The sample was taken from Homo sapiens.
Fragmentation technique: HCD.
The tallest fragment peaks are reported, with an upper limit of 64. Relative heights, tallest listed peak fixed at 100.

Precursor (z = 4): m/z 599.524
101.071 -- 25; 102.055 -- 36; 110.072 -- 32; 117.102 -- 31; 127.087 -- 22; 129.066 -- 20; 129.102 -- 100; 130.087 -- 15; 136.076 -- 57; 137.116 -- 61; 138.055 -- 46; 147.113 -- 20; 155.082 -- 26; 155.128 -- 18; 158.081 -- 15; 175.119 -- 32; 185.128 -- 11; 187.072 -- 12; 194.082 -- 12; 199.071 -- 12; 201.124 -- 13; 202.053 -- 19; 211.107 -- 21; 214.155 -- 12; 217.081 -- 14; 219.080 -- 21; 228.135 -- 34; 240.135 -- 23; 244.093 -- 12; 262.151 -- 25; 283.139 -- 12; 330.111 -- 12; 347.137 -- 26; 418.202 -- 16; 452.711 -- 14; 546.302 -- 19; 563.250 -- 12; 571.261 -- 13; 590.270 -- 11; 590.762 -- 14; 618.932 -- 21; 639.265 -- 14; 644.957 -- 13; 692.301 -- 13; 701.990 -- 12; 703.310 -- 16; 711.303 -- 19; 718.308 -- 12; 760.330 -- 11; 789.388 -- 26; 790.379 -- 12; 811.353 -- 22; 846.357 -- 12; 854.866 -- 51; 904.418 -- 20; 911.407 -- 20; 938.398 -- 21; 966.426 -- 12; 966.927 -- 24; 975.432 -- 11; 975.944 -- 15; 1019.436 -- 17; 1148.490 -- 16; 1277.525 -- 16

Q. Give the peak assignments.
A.
418.202 → y3
546.302 → y4
789.388 → y6
904.418 → y7
452.711 → y7^2
1019.436 → y8
1148.490 → y9
1277.525 → y10
639.265 → y10^2
703.310 → y11^2
811.353 → y13^2
854.866 → y14^2
911.407 → y15^2
975.432 → y16^2
228.135 → b2
244.093 → y2-H2O
846.357 → y14-NH3^2
966.426 → y16-H2O^2
966.927 → y16-NH3^2
211.107 → b2-NH3
347.137 → internal QAM(+15.99)
101.071 → imm. Q
102.055 → imm. E

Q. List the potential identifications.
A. VQAM(+15.99)QISSEKEEDDNEKRQD
Certainty: confident, 99%

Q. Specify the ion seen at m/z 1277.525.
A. At m/z 1277.525: y10, corresponding to the last 10 residues (EEDDNEKRQD), charge 1+.

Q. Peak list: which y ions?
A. y3, y4, y6, y7, y8, y9, y10, y11, y13, y14, y15 and y16.

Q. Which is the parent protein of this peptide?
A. Protein CDV3 homolog (CDV3, Q9UKY7), residues 100 to 119.